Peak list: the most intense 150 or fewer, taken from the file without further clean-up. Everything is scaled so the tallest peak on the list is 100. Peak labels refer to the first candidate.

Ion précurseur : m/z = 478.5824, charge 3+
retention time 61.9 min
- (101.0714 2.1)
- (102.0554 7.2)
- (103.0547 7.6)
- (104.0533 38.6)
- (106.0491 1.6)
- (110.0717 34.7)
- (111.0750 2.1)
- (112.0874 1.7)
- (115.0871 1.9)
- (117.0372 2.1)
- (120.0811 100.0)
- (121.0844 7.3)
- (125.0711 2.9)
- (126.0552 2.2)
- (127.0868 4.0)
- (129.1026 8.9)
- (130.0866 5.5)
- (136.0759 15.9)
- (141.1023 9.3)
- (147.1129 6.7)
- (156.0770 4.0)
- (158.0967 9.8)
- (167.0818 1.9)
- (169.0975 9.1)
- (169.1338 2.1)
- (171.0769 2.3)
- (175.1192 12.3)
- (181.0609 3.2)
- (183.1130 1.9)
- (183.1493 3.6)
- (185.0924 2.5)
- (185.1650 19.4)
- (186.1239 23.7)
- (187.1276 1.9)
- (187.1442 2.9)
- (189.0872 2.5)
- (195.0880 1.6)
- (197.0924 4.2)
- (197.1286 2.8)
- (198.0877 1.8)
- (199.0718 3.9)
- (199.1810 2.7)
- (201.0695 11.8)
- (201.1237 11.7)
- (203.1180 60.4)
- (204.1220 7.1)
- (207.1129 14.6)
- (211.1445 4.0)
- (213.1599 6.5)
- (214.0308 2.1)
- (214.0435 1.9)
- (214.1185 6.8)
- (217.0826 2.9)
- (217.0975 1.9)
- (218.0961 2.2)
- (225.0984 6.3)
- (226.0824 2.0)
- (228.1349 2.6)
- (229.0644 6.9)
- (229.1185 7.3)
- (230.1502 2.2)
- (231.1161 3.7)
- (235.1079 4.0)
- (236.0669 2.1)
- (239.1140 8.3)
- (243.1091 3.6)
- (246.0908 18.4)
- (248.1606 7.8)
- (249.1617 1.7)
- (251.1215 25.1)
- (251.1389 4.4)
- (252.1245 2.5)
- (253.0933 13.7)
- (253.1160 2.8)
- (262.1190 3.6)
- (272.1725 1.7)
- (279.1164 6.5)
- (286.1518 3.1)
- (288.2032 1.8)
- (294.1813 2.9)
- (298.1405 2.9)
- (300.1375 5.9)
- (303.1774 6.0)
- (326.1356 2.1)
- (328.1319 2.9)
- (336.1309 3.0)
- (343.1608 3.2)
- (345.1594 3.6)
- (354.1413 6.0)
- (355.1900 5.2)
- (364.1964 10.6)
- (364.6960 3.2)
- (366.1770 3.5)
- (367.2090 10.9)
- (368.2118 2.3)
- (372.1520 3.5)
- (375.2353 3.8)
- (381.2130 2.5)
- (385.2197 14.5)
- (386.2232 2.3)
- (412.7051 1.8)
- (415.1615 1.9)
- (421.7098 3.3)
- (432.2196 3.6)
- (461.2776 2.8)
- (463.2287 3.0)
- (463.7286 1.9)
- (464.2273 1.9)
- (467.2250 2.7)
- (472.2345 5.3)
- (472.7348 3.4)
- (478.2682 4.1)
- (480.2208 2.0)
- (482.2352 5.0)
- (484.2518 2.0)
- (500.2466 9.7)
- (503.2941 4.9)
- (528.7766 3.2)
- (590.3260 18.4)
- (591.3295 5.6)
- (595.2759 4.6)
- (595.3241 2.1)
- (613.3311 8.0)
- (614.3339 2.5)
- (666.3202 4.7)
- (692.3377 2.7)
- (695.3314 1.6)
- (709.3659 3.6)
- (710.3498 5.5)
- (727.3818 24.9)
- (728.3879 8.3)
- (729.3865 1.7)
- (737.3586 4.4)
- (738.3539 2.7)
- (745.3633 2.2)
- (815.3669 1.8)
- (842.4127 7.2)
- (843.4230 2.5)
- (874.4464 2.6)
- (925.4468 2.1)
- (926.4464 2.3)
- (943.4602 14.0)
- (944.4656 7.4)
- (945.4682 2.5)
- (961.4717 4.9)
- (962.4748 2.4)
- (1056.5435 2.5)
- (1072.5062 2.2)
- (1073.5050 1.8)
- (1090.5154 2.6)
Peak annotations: 175.12 -> y1, 288.20 -> y2, 375.24 -> y3, 503.29 -> y4, 590.33 -> y5, 727.38 -> y6, 364.20 -> y6++, 842.41 -> y7, 421.71 -> y7++, 943.46 -> y8, 472.23 -> y8++, 1056.54 -> y9, 528.78 -> y9++, 279.12 -> b2, 355.19 -> y6-H2O++, 412.71 -> y7-H2O++, 925.45 -> y8-H2O, 463.23 -> y8-H2O++, 251.12 -> a2, 336.13 -> internal TDH-H2O, 354.14 -> internal TDH, 467.23 -> internal ITDH, 101.07 -> immonium Q, 104.05 -> immonium M, 110.07 -> immonium H, 112.09 -> immonium R-NH3, 120.08 -> immonium F, 111.08 -> immonium H iso1, 121.08 -> immonium F iso1, 252.12 -> a2 iso1, 364.70 -> y6++ iso1, 463.73 -> y8-H2O++ iso1, 464.23 -> y8-H2O++ iso2, 472.73 -> y8++ iso1, 591.33 -> y5 iso1, 728.39 -> y6 iso1, 729.39 -> y6 iso2, 843.42 -> y7 iso1, 926.45 -> y8-H2O iso1, 944.47 -> y8 iso1, 945.47 -> y8 iso2
Candidate: FMVITDHSQSLR [fairly high, 90%]
Modifications: none
Molecular formula: C62H100N18O19S
Mass error: +8.4 ppm
Explained intensity: 40%
Bonds covered: 10 of 11
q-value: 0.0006

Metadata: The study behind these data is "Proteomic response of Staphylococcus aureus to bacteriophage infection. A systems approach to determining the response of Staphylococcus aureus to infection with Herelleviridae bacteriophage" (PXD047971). The sample derives from Staphylococcus aureus. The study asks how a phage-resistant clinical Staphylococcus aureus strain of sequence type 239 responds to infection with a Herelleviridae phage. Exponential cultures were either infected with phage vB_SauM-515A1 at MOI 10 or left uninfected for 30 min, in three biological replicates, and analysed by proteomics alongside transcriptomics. enzyme=trypsin. Acquisition was done on Q Exactive HF.